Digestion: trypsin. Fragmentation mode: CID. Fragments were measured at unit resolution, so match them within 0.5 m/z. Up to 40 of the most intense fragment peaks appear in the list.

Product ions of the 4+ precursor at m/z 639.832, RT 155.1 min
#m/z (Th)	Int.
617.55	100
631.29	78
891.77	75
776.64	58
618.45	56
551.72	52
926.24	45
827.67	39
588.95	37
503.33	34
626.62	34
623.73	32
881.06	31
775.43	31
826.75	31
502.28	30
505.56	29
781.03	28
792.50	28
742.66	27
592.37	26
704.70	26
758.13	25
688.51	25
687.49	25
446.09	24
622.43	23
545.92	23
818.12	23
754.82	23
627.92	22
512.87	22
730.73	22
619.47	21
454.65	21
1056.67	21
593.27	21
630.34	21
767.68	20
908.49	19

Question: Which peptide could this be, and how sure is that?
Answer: RTLPSLQDLINHYTESADGLGQK
ID confidence: high

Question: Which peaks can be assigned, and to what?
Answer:
| m/z | ion |
|---|---|
| 502.28 | y_5 |
| 503.33 | y_10++ |
| 512.87 | b_9++ |
| 551.72 | b_14+++ |
| 617.55 | y_6 |
| 623.73 | b_16+++ |
| 626.62 | b_11++ |
| 688.51 | y_7 |
| 742.66 | b_20+++ |
| 775.43 | y_8 |
| 776.64 | b_13++ |
| 818.12 | b_14-H2O++ |
| 881.06 | y_16++ |
| 891.77 | b_15++ |
| 926.24 | b_16-H2O++ |
| 1056.67 | b_19++ |